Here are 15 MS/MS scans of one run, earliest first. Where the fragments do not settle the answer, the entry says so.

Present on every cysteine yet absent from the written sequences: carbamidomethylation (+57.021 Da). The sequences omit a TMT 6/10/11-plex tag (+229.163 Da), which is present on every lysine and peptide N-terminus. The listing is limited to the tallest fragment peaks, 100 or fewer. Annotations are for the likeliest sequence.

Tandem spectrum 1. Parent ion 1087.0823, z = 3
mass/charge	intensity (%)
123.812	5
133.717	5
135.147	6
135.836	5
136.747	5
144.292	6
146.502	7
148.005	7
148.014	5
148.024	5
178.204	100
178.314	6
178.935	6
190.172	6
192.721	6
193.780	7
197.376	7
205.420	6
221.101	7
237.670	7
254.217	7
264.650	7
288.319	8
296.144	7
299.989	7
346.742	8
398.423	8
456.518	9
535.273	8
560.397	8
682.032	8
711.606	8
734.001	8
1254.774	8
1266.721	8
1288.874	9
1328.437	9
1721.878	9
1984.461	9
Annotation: nothing assigned
Putative peptide: none found

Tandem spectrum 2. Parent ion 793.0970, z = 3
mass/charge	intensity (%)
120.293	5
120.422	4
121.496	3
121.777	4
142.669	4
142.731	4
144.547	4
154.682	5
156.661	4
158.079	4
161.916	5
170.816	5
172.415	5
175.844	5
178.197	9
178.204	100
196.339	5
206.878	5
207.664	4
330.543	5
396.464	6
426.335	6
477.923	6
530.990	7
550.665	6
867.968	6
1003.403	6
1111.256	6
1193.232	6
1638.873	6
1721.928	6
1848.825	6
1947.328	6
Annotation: nothing assigned
Putative peptide: no peptide assigned

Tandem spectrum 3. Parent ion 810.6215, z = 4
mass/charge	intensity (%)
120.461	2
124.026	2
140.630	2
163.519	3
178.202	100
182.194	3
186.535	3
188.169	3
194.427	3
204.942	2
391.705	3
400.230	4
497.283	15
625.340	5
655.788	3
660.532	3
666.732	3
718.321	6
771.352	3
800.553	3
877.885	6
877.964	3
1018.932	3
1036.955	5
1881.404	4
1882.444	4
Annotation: nothing assigned
Putative peptide: unassigned

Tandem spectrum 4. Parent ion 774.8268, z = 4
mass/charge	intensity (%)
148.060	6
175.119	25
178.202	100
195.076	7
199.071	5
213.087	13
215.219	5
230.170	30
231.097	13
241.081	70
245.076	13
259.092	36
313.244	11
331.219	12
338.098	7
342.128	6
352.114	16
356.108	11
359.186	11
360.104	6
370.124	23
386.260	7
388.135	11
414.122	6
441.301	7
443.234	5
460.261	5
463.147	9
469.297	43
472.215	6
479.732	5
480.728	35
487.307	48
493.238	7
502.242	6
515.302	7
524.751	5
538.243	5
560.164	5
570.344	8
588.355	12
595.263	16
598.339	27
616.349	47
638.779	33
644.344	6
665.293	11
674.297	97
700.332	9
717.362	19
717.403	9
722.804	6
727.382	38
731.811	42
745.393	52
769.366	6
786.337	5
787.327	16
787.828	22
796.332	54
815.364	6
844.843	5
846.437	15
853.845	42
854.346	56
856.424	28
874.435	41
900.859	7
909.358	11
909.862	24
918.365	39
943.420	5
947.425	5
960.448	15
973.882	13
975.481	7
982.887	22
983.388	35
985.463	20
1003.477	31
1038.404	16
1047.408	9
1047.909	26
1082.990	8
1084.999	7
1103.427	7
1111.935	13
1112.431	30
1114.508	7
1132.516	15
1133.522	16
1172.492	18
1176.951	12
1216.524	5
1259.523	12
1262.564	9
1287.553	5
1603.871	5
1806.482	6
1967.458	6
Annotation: nothing assigned
Putative peptide: no peptide assigned

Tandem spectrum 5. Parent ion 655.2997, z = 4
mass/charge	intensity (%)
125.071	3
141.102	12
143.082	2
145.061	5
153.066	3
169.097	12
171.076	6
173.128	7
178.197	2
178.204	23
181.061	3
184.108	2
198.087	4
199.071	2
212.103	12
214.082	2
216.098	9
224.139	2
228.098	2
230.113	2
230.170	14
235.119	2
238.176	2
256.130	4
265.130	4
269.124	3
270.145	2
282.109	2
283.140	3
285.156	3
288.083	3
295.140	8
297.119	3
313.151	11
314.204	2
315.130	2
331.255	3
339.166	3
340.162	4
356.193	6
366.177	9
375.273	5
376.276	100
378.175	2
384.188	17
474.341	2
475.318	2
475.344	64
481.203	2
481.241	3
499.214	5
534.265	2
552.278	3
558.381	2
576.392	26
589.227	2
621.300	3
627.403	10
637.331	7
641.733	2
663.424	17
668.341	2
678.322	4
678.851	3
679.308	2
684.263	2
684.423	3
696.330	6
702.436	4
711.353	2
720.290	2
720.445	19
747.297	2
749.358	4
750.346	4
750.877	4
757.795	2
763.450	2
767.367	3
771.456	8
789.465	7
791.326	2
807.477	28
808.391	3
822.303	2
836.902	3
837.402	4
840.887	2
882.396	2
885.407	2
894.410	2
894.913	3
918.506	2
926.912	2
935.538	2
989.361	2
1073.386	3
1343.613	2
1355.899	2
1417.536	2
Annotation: nothing assigned
Putative peptide: no reliable match

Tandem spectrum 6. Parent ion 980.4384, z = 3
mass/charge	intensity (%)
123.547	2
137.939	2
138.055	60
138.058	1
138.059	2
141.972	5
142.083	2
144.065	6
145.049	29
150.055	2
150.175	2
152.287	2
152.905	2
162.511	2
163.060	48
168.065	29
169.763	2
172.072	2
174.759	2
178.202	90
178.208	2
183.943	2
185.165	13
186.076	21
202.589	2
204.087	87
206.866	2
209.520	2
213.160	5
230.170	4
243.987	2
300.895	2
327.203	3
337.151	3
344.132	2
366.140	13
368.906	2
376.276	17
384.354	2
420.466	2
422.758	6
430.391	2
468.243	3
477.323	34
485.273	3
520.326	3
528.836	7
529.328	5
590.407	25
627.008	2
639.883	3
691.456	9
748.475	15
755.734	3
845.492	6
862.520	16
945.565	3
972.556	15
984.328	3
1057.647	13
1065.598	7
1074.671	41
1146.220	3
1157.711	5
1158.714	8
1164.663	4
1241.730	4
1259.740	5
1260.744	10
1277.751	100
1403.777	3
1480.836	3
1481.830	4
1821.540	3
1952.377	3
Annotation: nothing assigned
Putative peptide: no reliable match

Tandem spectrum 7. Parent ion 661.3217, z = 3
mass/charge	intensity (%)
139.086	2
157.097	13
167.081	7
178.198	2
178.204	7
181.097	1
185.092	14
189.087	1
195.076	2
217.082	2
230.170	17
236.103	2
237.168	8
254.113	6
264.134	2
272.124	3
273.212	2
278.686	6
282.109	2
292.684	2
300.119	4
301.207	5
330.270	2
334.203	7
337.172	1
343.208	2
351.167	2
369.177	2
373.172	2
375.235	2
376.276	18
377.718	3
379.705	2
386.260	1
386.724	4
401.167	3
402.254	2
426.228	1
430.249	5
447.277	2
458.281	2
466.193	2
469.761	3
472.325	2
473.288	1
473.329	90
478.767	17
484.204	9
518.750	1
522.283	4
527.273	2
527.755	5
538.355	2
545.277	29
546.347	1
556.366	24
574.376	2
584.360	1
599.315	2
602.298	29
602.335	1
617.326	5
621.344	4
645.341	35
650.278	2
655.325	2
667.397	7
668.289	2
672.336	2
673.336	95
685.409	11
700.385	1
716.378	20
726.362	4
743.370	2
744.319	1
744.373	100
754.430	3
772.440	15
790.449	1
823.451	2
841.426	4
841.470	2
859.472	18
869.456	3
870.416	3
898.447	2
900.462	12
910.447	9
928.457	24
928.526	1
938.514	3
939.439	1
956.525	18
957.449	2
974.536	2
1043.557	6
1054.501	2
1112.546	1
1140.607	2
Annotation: nothing assigned
Putative peptide: no reliable match

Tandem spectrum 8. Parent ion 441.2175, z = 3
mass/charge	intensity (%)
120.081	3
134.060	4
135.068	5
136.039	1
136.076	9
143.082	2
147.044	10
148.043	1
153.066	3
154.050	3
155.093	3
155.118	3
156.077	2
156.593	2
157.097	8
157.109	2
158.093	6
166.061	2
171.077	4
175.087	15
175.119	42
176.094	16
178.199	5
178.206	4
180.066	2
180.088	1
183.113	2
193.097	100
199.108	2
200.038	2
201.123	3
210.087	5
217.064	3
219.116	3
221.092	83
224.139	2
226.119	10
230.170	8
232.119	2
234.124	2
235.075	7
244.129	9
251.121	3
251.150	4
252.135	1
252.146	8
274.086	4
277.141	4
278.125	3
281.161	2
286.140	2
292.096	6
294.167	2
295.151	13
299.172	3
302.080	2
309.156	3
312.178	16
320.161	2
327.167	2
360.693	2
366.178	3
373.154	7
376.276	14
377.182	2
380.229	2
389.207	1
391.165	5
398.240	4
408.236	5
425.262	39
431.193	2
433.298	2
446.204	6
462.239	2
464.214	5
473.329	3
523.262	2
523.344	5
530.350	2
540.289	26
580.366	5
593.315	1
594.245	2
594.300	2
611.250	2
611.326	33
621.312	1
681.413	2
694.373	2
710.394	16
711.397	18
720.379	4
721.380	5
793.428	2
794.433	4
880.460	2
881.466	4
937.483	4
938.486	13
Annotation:
  136.076 immonium Y
  156.593 y2++
  157.109 y1-H2O
  158.093 y1-NH3
  175.119 y1
  230.170 whole tag
  294.167 y2-H2O
  295.151 y2-NH3
  312.178 y2
  366.178 internal DLH
  408.236 y3-NH3
  425.262 y3
  523.262 y4-NH3
  540.289 y4
Putative peptide: YMEEDLHR, 45%

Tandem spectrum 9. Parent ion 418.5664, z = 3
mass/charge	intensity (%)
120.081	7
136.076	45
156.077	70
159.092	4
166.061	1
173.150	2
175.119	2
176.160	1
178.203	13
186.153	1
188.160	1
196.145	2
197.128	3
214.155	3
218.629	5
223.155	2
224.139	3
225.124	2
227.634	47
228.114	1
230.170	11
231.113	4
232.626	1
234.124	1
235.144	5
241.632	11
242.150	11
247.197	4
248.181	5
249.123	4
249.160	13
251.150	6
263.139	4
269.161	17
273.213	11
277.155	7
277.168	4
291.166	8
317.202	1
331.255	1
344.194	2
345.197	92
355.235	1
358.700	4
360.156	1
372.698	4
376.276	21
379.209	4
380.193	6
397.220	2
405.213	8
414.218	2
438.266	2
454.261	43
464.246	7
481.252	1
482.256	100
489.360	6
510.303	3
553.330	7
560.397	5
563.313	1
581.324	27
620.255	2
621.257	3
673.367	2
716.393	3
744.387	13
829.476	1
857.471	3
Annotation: nothing assigned
Putative peptide: none found

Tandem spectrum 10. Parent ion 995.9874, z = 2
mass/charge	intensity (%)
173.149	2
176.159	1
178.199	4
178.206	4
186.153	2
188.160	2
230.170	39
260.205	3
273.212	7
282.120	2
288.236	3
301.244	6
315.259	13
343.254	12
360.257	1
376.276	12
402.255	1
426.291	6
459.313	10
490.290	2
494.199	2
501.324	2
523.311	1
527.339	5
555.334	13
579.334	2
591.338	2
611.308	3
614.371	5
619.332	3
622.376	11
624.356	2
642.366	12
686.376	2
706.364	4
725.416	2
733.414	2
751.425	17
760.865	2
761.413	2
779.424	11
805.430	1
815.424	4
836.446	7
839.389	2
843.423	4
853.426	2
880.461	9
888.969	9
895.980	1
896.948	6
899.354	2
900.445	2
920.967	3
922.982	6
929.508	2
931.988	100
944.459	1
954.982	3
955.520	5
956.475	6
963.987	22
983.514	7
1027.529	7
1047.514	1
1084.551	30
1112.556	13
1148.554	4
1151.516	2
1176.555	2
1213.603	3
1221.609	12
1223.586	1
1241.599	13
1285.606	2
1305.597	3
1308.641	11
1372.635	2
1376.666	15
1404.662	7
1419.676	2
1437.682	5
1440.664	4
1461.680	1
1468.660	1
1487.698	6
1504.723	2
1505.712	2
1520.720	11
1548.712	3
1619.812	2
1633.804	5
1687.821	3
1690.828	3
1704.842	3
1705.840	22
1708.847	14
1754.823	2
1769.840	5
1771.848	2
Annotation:
  230.170 whole tag
  315.259 a1
  343.254 b1
  376.276 y1
  426.291 b2-CH4SO
  459.313 y2-CH4SO
  490.290 b2
  523.311 y2
  555.334 b3-CH4SO
  591.338 a3
  619.332 b3
  622.376 y3-CH4SO
  642.366 b4-CH4SO
  686.376 y3
  706.364 b4
  779.424 b5-CH4SO
  815.424 y4
  836.446 b6-CH4SO
  843.423 b5
  880.461 y5-CH4SO
  900.445 b6
  944.459 y5
  963.987 precursor-CH4SO++
  983.514 b7-CH4SO
  1027.529 y6-CH4SO
  1047.514 b7
  1084.551 y7-CH4SO
  1112.556 b8-CH4SO
  1148.554 y7
  1176.555 b8
  1221.609 y8-CH4SO
  1241.599 b9-CH4SO
  1285.606 y8
  1305.597 b9
  1308.641 y9-CH4SO
  1372.635 y9
  1404.662 b10-CH4SO
  1437.682 y10-CH4SO
  1440.664 a10
  1468.660 b10
Putative peptide: LM(+15.99)ESHGFEEYM(+15.99)K, 90%

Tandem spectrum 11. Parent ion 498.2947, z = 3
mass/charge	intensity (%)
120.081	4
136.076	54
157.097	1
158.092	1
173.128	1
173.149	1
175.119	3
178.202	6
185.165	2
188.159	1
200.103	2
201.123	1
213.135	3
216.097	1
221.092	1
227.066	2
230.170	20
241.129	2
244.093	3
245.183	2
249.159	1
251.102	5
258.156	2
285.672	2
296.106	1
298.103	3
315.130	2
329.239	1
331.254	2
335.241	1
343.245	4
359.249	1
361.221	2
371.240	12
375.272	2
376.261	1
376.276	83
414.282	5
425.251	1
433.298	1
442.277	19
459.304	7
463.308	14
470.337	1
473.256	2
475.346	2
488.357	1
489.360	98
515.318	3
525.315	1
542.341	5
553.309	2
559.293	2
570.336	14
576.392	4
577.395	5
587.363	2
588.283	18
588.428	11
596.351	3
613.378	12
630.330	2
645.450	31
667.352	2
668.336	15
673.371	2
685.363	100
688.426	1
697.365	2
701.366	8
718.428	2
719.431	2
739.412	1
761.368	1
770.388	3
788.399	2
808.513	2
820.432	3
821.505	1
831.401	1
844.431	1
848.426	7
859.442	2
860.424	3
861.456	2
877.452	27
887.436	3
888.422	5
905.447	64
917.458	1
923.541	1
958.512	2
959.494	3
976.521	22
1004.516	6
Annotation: nothing assigned
Putative peptide: no confident match

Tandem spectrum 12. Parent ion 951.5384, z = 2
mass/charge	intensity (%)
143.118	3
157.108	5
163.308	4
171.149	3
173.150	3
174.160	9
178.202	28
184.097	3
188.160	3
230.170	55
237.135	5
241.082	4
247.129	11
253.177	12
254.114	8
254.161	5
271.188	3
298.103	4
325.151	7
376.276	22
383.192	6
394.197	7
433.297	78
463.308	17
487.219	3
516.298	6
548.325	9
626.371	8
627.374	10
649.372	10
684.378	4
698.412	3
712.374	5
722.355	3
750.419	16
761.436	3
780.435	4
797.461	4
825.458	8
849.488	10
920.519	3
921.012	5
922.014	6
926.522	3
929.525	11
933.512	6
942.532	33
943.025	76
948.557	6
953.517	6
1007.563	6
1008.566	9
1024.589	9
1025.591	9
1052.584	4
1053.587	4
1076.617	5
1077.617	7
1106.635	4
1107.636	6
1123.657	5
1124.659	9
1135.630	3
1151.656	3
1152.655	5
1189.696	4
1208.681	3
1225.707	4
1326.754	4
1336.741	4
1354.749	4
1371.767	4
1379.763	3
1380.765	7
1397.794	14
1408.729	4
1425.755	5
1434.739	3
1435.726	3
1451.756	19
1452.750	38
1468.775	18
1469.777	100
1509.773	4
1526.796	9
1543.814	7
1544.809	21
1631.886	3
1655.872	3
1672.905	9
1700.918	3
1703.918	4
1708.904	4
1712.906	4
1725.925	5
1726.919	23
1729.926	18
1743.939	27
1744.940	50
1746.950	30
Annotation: nothing assigned
Putative peptide: not identified

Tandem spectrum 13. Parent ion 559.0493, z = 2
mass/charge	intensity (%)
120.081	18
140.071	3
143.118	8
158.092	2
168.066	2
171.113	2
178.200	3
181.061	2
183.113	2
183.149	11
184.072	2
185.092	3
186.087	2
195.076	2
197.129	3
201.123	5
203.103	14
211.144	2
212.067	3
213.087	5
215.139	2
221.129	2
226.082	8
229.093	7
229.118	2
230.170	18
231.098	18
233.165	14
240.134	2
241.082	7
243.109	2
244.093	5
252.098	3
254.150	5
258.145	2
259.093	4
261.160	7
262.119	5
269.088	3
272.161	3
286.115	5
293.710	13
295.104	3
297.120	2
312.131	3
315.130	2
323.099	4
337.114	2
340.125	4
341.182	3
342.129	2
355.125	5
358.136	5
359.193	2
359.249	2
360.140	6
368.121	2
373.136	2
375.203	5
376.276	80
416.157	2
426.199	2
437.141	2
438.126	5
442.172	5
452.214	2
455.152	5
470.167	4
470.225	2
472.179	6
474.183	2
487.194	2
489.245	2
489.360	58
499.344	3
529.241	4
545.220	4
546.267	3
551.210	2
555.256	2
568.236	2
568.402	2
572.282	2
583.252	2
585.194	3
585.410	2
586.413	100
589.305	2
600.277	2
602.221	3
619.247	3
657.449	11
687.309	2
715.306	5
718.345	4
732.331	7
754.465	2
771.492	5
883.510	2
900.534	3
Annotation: nothing assigned
Putative peptide: no reliable match

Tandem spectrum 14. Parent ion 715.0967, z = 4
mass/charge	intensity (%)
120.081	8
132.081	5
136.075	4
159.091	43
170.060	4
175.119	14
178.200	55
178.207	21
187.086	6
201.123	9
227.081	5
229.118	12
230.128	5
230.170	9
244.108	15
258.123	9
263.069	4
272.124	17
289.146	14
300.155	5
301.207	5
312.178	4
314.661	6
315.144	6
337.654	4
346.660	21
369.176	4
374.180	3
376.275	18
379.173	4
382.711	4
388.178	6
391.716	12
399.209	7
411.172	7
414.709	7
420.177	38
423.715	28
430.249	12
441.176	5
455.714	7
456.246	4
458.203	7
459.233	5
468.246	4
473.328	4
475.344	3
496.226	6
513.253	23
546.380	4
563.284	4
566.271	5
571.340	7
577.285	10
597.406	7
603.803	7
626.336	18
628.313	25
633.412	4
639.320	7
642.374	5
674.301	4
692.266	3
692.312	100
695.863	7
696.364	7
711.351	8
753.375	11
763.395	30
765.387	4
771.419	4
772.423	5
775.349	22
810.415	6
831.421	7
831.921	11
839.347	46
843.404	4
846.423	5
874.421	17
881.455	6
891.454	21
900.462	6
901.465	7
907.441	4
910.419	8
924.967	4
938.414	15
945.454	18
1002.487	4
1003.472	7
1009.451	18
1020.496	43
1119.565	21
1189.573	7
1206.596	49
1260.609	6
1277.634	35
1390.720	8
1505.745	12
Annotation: nothing assigned
Putative peptide: not identified

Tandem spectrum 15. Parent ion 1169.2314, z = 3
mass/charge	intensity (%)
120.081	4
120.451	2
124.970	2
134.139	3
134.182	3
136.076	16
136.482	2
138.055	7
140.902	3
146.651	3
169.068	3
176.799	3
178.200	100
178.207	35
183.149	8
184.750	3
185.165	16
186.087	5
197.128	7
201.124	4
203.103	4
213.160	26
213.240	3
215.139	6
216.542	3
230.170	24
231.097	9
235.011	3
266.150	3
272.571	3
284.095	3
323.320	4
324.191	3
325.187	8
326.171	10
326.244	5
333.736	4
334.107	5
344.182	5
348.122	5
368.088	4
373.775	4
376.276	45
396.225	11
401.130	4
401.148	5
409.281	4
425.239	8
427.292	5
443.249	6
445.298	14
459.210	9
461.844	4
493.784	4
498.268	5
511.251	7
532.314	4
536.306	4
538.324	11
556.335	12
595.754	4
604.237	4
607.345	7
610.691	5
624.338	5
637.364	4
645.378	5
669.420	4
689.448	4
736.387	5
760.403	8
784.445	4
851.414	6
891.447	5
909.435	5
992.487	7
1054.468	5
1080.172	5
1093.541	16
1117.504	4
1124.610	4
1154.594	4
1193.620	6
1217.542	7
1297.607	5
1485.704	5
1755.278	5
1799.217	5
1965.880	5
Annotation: nothing assigned
Putative peptide: not identified

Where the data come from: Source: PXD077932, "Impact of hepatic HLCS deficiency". Sample: Mus musculus. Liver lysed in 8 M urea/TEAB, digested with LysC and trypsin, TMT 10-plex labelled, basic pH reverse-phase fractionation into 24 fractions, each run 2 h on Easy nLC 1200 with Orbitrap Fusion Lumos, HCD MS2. Sample conditions: run type: fraction series; material: liver; genotype: Hlcs floxed; time: 24 h fasted; tmt mix: eGFP-injected control and iCre-injected Hlcs liver knockout; fraction: 14. The protein sample was treated with trypsin for digestion. Instrument used: Orbitrap Fusion Lumos. Fragmentation used: HCD.